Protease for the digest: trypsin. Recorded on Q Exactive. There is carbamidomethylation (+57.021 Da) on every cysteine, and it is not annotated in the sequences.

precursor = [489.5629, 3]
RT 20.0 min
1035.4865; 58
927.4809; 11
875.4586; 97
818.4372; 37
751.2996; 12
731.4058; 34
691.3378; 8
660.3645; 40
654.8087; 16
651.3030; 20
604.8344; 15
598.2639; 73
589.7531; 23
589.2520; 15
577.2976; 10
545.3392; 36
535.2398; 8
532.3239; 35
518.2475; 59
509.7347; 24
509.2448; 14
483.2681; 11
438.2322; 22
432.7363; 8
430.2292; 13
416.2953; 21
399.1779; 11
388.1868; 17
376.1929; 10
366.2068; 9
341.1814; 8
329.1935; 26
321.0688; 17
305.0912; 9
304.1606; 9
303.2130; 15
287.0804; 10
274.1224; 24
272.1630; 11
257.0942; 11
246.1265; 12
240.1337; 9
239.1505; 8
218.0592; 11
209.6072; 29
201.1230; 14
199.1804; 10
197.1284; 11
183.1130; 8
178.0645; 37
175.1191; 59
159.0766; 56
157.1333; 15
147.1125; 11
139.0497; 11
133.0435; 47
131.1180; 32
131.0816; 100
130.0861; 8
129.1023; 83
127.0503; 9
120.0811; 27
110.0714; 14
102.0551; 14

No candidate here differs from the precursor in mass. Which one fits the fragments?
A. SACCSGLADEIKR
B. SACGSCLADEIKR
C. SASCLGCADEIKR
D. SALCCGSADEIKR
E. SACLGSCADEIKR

SALCCGSADEIKR, labeled D.

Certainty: 0.99
Assigned peaks: 131.0816 a2 | 875.4586 y8 | 598.2639 y10++ | 518.2475 y9++ | 175.1191 y1 | 1035.4865 y9 | 159.0766 b2 | 133.0435 immonium C(cam) | 660.3645 y5 | 818.4372 y7 | 545.3392 y4 | 731.4058 y6 | 509.7347 y9-NH3++ | 274.1224 internal LC | 589.7531 y10-NH3++ | 438.2322 y8++ | 416.2953 y3 | 321.0688 internal CC | 654.8087 y11++ | 589.2520 y10-H2O++ | 303.2130 y2 | 102.0551 immonium E | 509.2448 y9-H2O++ | 246.1265 internal LC-CO | 399.1779 y10+++ | 218.0592 internal CG | 272.1630 b3 | 287.0804 internal CGS-H2O | 366.2068 y6++ | 305.0912 internal CGS